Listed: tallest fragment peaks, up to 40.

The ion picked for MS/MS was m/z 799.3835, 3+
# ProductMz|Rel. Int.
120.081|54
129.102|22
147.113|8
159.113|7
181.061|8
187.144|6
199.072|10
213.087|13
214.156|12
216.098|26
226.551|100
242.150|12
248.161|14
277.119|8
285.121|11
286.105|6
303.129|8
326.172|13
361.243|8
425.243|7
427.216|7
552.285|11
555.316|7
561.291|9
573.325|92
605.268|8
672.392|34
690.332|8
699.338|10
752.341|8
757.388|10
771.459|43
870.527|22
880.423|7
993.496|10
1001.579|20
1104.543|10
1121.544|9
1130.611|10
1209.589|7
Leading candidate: SQSVEDSVNQLTDHVFSFTQK
Posterior probability: 0.90
Mods: none; Elemental formula: C103H158N28O38; Calculated monoisotopic mass: 2395.1292 Da; Share of listed intensity explained: 23%; Neutral mass: 2395.129 Da
Fragment annotation: imm(F) = 120.081 | b2 = 216.098 | y1-H2O = 129.102 | b3-H2O = 285.121 | b2-NH3 = 199.072 | y6 = 757.388 | y1 = 147.113 | b3 = 303.129 | y10 = 1209.589 | b3-NH3 = 286.105

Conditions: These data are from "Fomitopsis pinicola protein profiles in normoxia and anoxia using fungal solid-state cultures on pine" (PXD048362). The material is from Fomitopsis pinicola. The proteins underwent trypsin digestion. Spectra from Orbitrap Exploris 480.